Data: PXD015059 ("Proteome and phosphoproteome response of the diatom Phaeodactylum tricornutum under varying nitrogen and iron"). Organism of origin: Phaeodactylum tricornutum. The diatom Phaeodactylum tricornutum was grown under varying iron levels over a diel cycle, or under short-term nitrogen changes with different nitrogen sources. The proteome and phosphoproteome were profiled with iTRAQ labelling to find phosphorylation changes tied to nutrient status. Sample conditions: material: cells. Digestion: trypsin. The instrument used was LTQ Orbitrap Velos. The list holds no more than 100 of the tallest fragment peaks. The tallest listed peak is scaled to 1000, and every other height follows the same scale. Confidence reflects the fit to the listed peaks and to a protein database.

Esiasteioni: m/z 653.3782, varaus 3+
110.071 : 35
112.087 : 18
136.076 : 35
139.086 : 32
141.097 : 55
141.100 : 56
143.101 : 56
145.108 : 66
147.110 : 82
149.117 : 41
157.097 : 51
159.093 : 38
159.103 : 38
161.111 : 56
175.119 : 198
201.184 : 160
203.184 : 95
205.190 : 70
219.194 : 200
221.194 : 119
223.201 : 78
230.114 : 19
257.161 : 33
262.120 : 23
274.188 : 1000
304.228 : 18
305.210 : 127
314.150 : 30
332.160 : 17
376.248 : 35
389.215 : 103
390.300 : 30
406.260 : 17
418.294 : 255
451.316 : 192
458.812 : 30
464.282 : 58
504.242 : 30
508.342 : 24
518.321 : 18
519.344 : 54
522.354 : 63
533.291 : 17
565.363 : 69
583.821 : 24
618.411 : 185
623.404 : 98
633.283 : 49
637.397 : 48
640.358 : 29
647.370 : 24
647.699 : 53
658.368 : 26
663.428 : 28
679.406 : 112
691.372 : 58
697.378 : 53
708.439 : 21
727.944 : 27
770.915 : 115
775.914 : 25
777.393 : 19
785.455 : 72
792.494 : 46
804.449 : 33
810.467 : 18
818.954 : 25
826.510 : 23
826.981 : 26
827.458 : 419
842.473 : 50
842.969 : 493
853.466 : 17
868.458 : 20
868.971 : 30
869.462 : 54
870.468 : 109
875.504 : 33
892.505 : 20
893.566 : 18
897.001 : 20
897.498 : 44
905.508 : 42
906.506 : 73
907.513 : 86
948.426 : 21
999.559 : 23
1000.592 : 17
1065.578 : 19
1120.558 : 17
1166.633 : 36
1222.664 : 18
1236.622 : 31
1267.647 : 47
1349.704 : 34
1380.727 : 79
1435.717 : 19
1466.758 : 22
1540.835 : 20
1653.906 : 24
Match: (itraq8)-LFNLTK(itraq8)EDDVR
Est. probability: 99%
Other candidates: none in contention
Molecular formula: C73[13C]14H144N22[15N]2O26; Precursor mass error: +1.7 ppm; Intensity explained: 44%; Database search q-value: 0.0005; Species: Phaeodactylum tricornutum; Neutral mass: 1957.113 Da; Residues the ladder does not order: none
Marked peaks:
mz,ion
112.087,Imm-R-NH3
175.119,y(1)
257.161,y(2)-NH3
262.120,internal FN
274.188,y(2)
305.210,intact tag
389.215,y(3)
390.300,a(1)
418.294,b(1)
504.242,y(4)
533.291,y(6)(2+)
565.363,b(2)
583.821,y(7)(2+)
633.283,y(5)
640.358,y(8)(2+)
647.370,p-H2O(3+)
647.699,p-NH3(3+)
663.428,b(6)(2+)
679.406,b(3)
697.378,y(9)(2+)
727.944,b(7)(2+)
770.915,y(10)(2+)
785.455,b(8)(2+)
792.494,b(4)
842.969,b(9)(2+)
892.505,b(10)(2+)
1065.578,y(6)
1166.633,y(7)
1540.835,y(10)